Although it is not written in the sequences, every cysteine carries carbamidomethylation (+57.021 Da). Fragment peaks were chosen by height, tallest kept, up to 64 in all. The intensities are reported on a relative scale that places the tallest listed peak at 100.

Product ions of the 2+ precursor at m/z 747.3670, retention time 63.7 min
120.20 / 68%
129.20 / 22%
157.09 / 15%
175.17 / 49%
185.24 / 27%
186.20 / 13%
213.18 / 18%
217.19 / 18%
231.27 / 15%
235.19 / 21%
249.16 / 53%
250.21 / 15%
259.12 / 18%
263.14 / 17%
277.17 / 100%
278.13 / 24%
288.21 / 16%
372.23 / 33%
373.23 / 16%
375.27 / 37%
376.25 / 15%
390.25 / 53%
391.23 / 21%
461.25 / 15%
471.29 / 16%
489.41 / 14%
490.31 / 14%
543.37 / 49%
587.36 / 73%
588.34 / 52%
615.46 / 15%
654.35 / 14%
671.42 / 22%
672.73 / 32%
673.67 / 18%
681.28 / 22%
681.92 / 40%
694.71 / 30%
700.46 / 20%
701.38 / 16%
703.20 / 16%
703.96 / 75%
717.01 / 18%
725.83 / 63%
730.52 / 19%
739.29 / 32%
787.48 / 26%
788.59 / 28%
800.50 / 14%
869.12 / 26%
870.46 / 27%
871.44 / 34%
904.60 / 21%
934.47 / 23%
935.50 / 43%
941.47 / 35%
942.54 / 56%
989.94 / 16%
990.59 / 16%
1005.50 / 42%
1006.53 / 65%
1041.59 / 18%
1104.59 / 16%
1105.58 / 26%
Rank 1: EFLVASM(ox)IPDAER [0.99]
Modified residues: oxidation on M7
Theoretical neutral mass: 1492.7232 Da
Precursor mass error: -2.5 ppm
Share of listed intensity explained: 35%
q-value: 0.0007
Neutral mass: 1492.719 Da
Stretches of unproven order: E1-F2, S6-M7, A11-E12
Identified fragments:
277.17  b2
587.36  y5
120.20  immonium F
390.25  b3
249.16  a2
175.17  y1
1005.50  y9
375.27  y3
372.23  b3-H2O
934.47  y8
700.46  y6
259.12  b2-H2O
1104.59  y10
471.29  b4-H2O
157.09  y1-H2O
461.25  a4
489.41  b4
490.31  y4

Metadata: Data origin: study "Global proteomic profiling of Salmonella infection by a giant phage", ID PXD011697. Conditions of this sample: organism: Salmonella enterica serovar Typhimurium; material: cells; medium: M9CA medium with glucose. The peptides come from proteins digested with trypsin. Spectra from Orbitrap Fusion Lumos. Expect fragment mass errors of up to 0.5 m/z.